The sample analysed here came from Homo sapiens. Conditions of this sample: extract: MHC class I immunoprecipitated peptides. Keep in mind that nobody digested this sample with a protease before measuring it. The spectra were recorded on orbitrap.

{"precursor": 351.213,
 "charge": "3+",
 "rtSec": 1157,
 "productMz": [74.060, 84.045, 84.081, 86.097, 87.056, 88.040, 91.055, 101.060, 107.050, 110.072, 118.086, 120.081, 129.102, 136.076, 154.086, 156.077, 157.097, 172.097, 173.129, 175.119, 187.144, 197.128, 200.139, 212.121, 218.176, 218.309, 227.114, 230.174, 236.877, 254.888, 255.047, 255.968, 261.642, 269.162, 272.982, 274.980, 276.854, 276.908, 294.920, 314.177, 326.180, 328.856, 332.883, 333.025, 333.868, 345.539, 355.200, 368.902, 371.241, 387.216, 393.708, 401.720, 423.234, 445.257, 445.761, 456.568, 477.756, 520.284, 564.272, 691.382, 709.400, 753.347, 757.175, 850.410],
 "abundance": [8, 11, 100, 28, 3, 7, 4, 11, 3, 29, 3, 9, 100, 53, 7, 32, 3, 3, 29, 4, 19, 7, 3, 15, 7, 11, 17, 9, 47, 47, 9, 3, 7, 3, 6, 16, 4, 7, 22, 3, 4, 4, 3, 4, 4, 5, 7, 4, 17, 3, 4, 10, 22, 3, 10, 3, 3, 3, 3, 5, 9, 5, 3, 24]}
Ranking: {"KTIGTKPVAH": "99%"}
Calculated mass: 1050.6186 Da | Explained intensity: 32% | Cleavages seen: 5 of 9 | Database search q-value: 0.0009 | Source protein: T-complex protein 1 subunit delta (CCT4, P50991) | Protein positions: 338-347 | Neutral mass: 1050.617 Da
Peak annotations: {"imm(T)": 74.06, "imm(K-17)": 84.08, "imm(L/I)": 86.10, "imm(H)": 110.07, "y1": 156.08, "y4^2": 212.12, "y2": 227.11, "y3": 326.18, "prec-17^3": 345.54, "y7^2": 355.20, "y4": 423.23, "y7-18": 691.38, "y7": 709.40}